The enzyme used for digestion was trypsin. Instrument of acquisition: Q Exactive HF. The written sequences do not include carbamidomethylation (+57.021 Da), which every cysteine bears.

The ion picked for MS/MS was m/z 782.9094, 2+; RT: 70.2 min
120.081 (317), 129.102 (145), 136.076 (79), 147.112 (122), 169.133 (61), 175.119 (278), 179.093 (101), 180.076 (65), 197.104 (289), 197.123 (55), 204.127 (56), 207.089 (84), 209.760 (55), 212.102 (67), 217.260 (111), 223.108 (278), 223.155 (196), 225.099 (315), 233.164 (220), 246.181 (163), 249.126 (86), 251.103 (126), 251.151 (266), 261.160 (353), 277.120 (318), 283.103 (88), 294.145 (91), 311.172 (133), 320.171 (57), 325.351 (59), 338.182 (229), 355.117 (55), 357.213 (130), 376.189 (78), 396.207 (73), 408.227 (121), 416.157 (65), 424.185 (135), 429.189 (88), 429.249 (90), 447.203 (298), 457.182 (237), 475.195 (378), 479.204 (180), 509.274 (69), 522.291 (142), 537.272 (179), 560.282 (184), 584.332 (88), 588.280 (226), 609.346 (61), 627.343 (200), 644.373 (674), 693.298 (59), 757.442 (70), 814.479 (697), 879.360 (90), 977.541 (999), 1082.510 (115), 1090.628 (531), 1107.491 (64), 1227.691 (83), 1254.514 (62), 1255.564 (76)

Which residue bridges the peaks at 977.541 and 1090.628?
A residue mass of 113.084, that of leucine or isoleucine (L/I), matches the observed gap of 113.087.

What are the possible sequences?
SYSHLYGIPTTGLR - 0.99

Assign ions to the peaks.
y9 977.541, y8 814.479, y6 644.373, y10 1090.628, b4 475.195, int SH 225.099, a4 447.203, int SH-28 197.104, y1 175.119, a2 223.108, int HL 251.151, b4-18 457.182, int SHL 338.182, b5 588.280, y6-17 627.343, int HL-28 223.155, b10^2 560.282, b2 251.103, y4-17 429.249, int SH-18 207.089, y11 1227.691, imm. Y 136.076, int SHL-18 320.171

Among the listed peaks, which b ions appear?
b2, b4, b5 and b10.

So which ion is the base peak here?
What appears at m/z 977.541 is y9, namely the last 9 residues (YGIPTTGLR), charge 1+.